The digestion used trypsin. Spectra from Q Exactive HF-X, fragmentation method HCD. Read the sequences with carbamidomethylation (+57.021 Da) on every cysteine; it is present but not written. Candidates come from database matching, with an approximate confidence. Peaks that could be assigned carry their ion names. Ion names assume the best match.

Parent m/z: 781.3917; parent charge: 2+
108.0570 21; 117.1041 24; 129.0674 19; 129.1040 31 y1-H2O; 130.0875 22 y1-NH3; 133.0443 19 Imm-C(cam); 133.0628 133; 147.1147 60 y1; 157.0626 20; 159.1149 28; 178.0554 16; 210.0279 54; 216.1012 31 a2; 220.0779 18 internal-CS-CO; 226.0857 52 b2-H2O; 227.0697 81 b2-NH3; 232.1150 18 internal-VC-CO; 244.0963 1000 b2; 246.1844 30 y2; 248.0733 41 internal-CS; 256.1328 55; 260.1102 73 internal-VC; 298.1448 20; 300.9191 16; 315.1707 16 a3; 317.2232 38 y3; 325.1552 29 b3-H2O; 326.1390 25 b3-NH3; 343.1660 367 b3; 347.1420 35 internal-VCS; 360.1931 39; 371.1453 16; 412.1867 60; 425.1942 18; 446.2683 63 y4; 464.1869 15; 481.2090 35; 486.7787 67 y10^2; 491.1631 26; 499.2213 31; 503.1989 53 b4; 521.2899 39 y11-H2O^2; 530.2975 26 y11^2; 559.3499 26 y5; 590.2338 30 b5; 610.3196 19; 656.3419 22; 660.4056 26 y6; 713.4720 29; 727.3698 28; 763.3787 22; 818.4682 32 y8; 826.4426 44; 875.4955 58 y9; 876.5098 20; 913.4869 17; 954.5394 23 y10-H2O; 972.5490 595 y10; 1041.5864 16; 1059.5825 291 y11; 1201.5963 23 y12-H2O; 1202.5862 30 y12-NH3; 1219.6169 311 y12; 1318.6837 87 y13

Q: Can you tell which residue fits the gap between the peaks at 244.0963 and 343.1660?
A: A gap of 99.0697 fits valine (V), residue mass 99.0684.

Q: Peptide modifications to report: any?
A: Negative.

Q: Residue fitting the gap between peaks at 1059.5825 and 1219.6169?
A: Spacing 160.0344 -> cysteine (C) with carbamidomethylation, residue mass 160.0306.

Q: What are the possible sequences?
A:
1) DQVCSPGGTTIEAVK (secure)

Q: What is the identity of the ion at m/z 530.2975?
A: The peak at m/z 530.2975 belongs to y11^2, i.e. the last 11 residues (SPGGTTIEAVK), charge 2+.

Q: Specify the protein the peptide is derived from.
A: Pyrroline-5-carboxylate reductase (proC, A0A1D2LJ51, Brochothrix thermosphacta), residues 227 to 241.